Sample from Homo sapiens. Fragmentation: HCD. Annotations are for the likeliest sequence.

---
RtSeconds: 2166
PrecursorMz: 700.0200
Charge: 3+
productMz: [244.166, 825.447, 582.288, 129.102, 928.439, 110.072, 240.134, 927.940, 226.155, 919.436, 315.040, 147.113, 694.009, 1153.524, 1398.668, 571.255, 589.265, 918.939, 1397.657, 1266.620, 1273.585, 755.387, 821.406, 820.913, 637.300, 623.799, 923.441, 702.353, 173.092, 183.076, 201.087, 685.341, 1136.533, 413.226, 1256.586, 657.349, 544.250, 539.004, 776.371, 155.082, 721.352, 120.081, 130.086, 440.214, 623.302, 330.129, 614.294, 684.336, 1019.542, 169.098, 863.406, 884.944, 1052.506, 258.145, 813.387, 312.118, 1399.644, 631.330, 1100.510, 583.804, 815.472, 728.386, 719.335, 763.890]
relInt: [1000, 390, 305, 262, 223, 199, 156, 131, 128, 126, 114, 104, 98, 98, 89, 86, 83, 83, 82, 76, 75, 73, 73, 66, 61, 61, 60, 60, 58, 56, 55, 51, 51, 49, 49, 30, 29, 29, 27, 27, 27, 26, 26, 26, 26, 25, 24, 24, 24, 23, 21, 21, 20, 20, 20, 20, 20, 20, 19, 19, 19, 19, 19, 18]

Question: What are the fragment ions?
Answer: y2 244.166, y8 825.447, internal-PAAIND 582.288, y1-H2O 129.102, b16(2+) 13C 928.439, H immonium 110.072, internal-PAA 240.134, b16(2+) 927.940, y2-H2O 226.155, b16-NH3(2+) 919.436, y1 147.113, prec-H2O(3+) 694.009, b16-H2O(2+) 918.939, b10 1273.585, y14(2+) 755.387, y15(2+) 820.913, b10(2+) 637.300, b5 702.353, b5-NH3 685.341, b9 1136.533, y8(2+) 413.226, b10-NH3 1256.586, y6 657.349, b12(2+) 721.352, F immonium 120.081, y1-NH3 130.086, internal-INDP 440.214, y10 1019.542, internal-PA 169.098, y16(2+) 884.944, y11(2+) 583.804, y7 728.386

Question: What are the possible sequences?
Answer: [+42.0106]-TWKMITEFGHPAAINDPK
How sure: 99%
Could also be: none close